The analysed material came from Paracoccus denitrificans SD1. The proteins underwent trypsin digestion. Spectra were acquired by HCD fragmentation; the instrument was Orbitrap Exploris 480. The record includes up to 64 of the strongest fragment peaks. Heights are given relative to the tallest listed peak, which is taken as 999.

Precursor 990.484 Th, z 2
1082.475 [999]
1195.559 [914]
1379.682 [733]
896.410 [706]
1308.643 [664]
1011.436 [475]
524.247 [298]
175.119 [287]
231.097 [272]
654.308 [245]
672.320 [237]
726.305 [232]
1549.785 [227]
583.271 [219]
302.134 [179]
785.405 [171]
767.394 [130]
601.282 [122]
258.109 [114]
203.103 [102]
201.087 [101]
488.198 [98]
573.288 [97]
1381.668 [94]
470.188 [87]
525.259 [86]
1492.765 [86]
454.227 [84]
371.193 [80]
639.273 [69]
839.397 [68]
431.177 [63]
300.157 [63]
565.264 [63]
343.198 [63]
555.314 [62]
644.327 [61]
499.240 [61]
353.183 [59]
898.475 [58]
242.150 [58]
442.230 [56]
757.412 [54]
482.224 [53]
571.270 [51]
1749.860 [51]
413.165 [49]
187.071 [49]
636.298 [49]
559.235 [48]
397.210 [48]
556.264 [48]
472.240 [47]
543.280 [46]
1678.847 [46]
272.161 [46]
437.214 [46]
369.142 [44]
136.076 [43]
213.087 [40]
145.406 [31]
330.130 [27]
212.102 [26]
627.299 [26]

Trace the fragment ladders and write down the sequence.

Precursor record: m/z 990.484 | charge 2+ | neutral mass 1978.953 Da.

Series: y; read from: C-terminus; start: water plus a proton (19.018):
y1 175.119: +156.101 = R
y3 437.214: +262.095 = a gap (could be D + F, or M + M, in either order)
y4 524.247: +87.033 = S
y5 639.273: +115.026 = D
y6 726.305: +87.032 = S
y7 839.397: +113.092 = L/I
y8 896.410: +57.013 = G
y9 1011.436: +115.026 = D
y10 1082.475: +71.039 = A
y11 1195.559: +113.084 = L/I
y12 1308.643: +113.084 = L/I
y13 1379.682: +71.039 = A
y14 1492.765: +113.083 = L/I
y15 1549.785: +57.020 = G
y17 1749.860: +200.075 = a gap (could be A + E, or C + P, in either order)
What is left from the last y ion to MH+: 230.10 = a gap (could be E + T, or M + V, in either order)

Start at 1.007 (a proton) and follow the b series from the N-terminus:
b2 231.097: +230.090 = a gap (could be E + T, or M + V, in either order)
b3 302.134: +71.037 = A
b4 431.177: +129.043 = E
b5 488.198: +57.021 = G
b6 601.282: +113.084 = L/I
b7 672.320: +71.038 = A
b8 785.405: +113.085 = L/I

Putting the steps together: (230.090 Da)AEGLALLADGLSDS(262.095 Da)R. This is not a full sequence. Mass does not tell L from I, so L stands for either.

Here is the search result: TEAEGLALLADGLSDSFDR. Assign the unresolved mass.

TE accounts for the 230.090 gap (calc. 230.090).
FD accounts for the 262.095 gap (calc. 262.095).
Its calculated mass is 1978.948 Da, and the precursor gives 1978.953.

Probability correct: 0.99
Peak identities:
* 175.119 = y1
* 187.071 = int. EG
* 201.087 = int. EA
* 203.103 = a2
* 213.087 = b2-H2O
* 231.097 = b2
* 242.150 = int. GLA
* 258.109 = int. AEG
* 300.157 = int. EGL
* 302.134 = b3
* 330.130 = int. EAE
* 371.193 = int. AEGL
* 413.165 = b4-H2O
* 431.177 = b4
* 437.214 = y3
* 470.188 = b5-H2O
* 488.198 = b5
* 524.247 = y4
* 573.288 = a6
* 583.271 = b6-H2O
* 601.282 = b6
* 639.273 = y5
* 644.327 = a7
* 654.308 = b7-H2O
* 672.320 = b7
* 726.305 = y6
* 757.412 = a8
* 767.394 = b8-H2O
* 785.405 = b8
* 839.397 = y7
* 896.410 = y8
* 1011.436 = y9
* 1082.475 = y10
* 1195.559 = y11
* 1308.643 = y12
* 1379.682 = y13
* 1492.765 = y14
* 1549.785 = y15
* 1749.860 = y17